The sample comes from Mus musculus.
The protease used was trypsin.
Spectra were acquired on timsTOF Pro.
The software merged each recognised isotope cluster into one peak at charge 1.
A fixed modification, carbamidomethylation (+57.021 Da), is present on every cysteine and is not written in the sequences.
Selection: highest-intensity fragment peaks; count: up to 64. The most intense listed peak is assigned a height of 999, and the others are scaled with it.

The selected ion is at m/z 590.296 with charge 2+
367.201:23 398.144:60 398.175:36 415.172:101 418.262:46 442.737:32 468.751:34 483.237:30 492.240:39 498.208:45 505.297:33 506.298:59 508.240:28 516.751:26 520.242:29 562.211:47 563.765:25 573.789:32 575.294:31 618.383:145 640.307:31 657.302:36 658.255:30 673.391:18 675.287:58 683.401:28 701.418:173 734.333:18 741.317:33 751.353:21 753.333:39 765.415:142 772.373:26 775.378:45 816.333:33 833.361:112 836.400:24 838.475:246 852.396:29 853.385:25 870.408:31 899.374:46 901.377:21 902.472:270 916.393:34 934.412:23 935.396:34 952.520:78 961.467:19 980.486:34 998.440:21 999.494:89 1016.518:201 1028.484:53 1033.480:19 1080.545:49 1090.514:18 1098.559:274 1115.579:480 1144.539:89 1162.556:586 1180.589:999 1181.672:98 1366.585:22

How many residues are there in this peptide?
Peptide length = 10 residues.

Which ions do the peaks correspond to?
398.144 → b3-NH3
415.172 → b3
418.262 → y4
442.737 → y8-H2O 2+
498.208 → b4-CH4SO
505.297 → y5
508.240 → b9-H2O 2+
562.211 → b4
618.383 → y6
658.255 → b5-NH3
675.287 → b5
701.418 → y7-CH4SO
765.415 → y7
816.333 → b7-NH3
833.361 → b7
838.475 → y8-CH4SO
870.408 → b8-CH4SO
902.472 → y8
916.393 → b8-H2O
934.412 → b8
952.520 → y9-CH4SO
999.494 → y9-NH3
1016.518 → y9
1033.480 → b9

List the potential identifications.
YNHM(+15.99)LSATVK
How sure: 0.99